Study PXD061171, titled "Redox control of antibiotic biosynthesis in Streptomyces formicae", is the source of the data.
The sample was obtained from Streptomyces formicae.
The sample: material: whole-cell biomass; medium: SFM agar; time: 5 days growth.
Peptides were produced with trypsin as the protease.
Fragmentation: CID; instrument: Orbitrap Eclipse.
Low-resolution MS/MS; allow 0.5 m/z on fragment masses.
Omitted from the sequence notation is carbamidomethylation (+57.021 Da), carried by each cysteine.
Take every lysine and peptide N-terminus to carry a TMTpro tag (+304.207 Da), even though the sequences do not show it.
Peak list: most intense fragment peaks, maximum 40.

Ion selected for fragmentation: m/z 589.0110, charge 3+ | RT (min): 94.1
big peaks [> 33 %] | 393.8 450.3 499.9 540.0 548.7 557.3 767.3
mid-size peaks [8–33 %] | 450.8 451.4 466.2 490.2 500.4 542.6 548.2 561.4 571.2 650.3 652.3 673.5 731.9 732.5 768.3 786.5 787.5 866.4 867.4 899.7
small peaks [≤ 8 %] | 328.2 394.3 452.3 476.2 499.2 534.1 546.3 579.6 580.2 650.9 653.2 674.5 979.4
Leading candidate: ALALIIVDGEYQR - secure, 99%
Modified residues: only the fixed ones
Molecular formula: C74[13C]7H134N18[15N]2O23
Error: +0.3 ppm
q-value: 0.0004
From protein: Secreted protein (KY5_7263c, A0A291QKQ3)
Protein positions: 272-284
Fragment matches: b5 2+ at 393.8; b6 2+ at 450.3; y3 at 466.2; y8 2+ at 490.2; b7 2+ at 499.9; b8 2+ at 557.3; b10 2+ at 650.3; y5 at 652.3; y5 13C at 653.2; b4 at 673.5; b4 13C at 674.5; b11 2+ at 731.9; y6 at 767.3; y6 13C at 768.3; b5 at 786.5; b5 13C at 787.5; y7 at 866.4; y7 13C at 867.4; b6 at 899.7; y8 at 979.4